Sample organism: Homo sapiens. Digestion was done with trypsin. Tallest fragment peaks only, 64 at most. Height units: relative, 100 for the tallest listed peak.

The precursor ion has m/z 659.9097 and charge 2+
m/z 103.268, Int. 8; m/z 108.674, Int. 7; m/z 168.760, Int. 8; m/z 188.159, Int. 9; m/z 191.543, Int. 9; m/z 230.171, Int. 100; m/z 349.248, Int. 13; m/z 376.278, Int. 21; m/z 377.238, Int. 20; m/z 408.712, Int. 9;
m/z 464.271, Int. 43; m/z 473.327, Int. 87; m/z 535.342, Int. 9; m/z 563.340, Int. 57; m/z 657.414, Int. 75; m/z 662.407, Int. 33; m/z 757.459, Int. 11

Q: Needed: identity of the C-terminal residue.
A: It is lysine (K).

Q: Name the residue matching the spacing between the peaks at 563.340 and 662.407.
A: The interval measures 99.067 and matches valine (V), residue mass 99.068.

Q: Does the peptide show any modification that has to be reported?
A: Yes, the peptide bears a TMT 6/10/11-plex tag on the N-terminus and a TMT 6/10/11-plex tag on K8.

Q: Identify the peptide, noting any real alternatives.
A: [TMT6plex]-FSVVPSPK[TMT6plex], 99%

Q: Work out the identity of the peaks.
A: 230.17 (whole tag), 349.25 (a1), 376.28 (y1), 377.24 (b1), 464.27 (b2), 473.33 (y2), 535.34 (a3), 563.34 (b3), 657.41 (y4), 662.41 (b4)

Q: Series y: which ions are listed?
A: y1, y2 and y4.

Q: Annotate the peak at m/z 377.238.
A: m/z 377.238 is identified as b1, representing the first residue (F), charge 1+.